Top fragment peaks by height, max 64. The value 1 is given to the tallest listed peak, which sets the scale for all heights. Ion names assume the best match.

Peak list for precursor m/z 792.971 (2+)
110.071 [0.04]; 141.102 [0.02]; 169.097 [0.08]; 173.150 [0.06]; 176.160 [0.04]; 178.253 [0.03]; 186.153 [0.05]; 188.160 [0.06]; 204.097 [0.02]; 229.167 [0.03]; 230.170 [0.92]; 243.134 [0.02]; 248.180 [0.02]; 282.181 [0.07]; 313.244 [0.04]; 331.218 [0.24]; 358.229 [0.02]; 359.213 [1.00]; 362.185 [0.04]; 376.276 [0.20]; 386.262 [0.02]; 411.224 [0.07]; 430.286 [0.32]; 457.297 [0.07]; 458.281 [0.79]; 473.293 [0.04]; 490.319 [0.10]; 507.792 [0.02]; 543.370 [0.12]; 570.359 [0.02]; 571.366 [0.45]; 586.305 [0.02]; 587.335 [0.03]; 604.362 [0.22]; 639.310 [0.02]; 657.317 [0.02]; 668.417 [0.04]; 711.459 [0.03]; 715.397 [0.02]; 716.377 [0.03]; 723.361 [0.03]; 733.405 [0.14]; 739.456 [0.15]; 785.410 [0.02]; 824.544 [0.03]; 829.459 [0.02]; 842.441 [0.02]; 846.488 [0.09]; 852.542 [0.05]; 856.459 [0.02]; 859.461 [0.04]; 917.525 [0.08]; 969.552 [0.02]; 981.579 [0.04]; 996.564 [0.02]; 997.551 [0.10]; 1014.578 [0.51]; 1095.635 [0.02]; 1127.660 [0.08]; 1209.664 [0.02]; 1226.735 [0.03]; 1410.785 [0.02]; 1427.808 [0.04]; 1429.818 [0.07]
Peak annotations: 359.213 [b_1], 230.170 [intact tag], 458.281 [b_2], 1014.578 [y_7], 571.366 [b_3], 430.286 [a_2], 331.218 [a_1], 604.362 [y_3], 376.276 [y_1], 739.456 [b_5], 733.405 [y_4], 543.370 [a_3], 997.551 [y_7-NH3], 490.319 [y_2], 846.488 [y_5], 169.097 [int PA], 1127.660 [y_8], 917.525 [y_6], 282.181 [int LPA], 411.224 [int PALE], 852.542 [b_6], 981.579 [b_7], 668.417 [b_4], 473.293 [y_2-NH3], 824.544 [a_6], 711.459 [a_5], 1226.735 [y_9], 587.335 [y_3-NH3], 716.377 [y_4-NH3], 141.102 [int PA-CO], 715.397 [y_4-H2O], 639.310 [int PALENN], 1095.635 [b_8], 996.564 [y_7-H2O], 243.134 [int LE], 507.792 [y_7++], 1209.664 [b_9], 829.459 [y_5-NH3]
What it could be:
* [TMT6plex]-EVLPALENNK[TMT6plex] | 0.99
Mods: a TMT 6/10/11-plex tag on the N-terminus and a TMT 6/10/11-plex tag on K10
Molecular formula: C65[13C]8H123N15[15N]2O21
Intensity explained: 88%
Protein: Prefoldin subunit 2 (PFDN2, Q9UHV9)
Location: 85-94

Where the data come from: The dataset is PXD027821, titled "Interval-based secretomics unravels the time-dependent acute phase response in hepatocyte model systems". The origin of the sample is Homo sapiens. Sample conditions: material: secretome (cell culture supernatant). The sample was digested using trypsin. Acquisition was done on Q Exactive.